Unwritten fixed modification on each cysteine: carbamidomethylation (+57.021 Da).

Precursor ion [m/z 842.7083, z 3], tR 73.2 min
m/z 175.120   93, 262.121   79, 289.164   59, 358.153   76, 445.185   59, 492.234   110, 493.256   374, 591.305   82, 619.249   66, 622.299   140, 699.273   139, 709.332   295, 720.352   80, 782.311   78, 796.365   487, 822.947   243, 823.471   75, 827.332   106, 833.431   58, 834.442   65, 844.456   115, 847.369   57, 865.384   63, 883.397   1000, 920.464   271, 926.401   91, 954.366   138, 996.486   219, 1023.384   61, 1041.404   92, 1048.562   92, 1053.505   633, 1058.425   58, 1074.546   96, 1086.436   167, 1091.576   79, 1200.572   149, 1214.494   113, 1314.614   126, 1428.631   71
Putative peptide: unknown

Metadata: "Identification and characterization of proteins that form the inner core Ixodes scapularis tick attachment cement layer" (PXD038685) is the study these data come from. Species listed for the study: Ixodes scapularis and Oryctolagus cuniculus. Proteins were digested with trypsin. Instrument of acquisition: Q Exactive HF.